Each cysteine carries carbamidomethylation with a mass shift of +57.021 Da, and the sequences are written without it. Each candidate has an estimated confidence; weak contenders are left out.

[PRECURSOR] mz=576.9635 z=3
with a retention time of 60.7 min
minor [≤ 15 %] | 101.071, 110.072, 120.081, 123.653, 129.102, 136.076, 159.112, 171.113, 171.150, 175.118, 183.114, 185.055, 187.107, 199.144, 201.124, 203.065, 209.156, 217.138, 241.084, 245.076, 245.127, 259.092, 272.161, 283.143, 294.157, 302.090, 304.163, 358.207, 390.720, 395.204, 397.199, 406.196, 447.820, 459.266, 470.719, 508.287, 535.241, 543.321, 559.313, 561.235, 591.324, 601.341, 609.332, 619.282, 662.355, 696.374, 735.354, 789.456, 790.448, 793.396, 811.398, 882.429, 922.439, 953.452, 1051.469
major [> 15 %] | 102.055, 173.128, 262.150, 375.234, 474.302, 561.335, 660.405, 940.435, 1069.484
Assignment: VGHTLTSDEEVSVLSR
Confidence: 0.99
Alternative assignments: nothing close
Modifications: none | Calculated mass: 1727.8690 Da | Mass error: -0.2 ppm | Intensity explained: 83% | Cleavages seen: 13 of 15 | From protein: Aspartyl-tRNA amidotransferase (BSQ49_06545, A0A3Q8C9J4) | Protein's organism: Liquorilactobacillus hordei | Precursor neutral mass: 1727.869 Da | Order not fixed by the main ion series: V1-H3
Interpreted peaks:
y1 175.118
y2 262.150
y3 375.234
y4 474.302
y5 561.335
y6 660.405
y7 789.456
b3 294.157
b4 395.204
b5 508.287
b6 609.332
b7 696.374
b8 811.398
b8++ 406.196
b9 940.435
b9++ 470.719
b10 1069.484
b10++ 535.241
y2-NH3 245.127
y3-NH3 358.207
y5-H2O 543.321
b6-H2O 591.324
b8-H2O 793.396
b8-H2O++ 397.199
b9-H2O 922.439
b10-H2O 1051.469
b12-H2O++ 619.282
a2 129.102
internal VS-CO 159.112
internal LS-CO 173.128
internal LS-H2O 183.114
internal SD-H2O 185.055
internal VS 187.107
internal LS 201.124
internal SD 203.065
internal EE-H2O 241.084
internal DE 245.076
internal EE 259.092
immonium E 102.055
immonium H 110.072

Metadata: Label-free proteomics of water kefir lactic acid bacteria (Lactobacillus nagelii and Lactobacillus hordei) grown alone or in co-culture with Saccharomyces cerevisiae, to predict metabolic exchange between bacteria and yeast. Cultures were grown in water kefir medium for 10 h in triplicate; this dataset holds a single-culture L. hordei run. Sample details: organism: Liquorilactobacillus hordei; strain: TMW 1.1822; material: whole culture cells; treatment: none (single culture); time: 10 hour; medium: water kefir medium. Digestion was done with trypsin. Mass spectrometer: Q Exactive HF. Fragmentation method: HCD.